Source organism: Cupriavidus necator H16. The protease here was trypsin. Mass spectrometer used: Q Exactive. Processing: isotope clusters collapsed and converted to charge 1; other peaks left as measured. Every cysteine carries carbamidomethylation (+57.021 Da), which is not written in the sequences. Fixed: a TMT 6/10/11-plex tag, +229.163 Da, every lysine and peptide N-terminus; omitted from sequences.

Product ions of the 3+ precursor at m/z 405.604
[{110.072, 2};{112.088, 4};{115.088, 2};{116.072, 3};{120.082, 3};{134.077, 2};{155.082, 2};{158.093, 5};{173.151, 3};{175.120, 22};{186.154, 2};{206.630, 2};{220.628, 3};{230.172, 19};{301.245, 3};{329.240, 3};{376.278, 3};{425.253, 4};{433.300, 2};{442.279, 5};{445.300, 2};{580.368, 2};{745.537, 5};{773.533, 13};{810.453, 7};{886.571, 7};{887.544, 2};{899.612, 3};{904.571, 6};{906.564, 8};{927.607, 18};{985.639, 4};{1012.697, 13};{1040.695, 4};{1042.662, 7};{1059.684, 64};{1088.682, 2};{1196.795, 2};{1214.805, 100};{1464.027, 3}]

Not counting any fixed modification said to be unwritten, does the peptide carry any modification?
No, none.

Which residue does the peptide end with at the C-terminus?
Arginine [R].

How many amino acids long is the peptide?
7 residues in total.

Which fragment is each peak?
112.088 immonium R-NH3; 158.093 y(1)-NH3; 175.120 y(1); 230.172 whole tag; 301.245 a(1); 329.240 b(1); 425.253 y(4)-NH3; 442.279 y(4); 745.537 a(3); 773.533 b(3); 886.571 y(6); 899.612 a(5); 927.607 b(5); 1012.697 a(6); 1040.695 b(6); 1214.805 precursor

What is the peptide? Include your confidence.
VSKPGLR
How sure: highly likely

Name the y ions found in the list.
y1, y4 and y6.

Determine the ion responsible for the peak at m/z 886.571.
The peak at m/z 886.571 belongs to y(6), i.e. the last 6 residues (SKPGLR), charge 1+.

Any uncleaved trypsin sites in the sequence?
It has none.

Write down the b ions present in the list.
b1, b3, b5 and b6.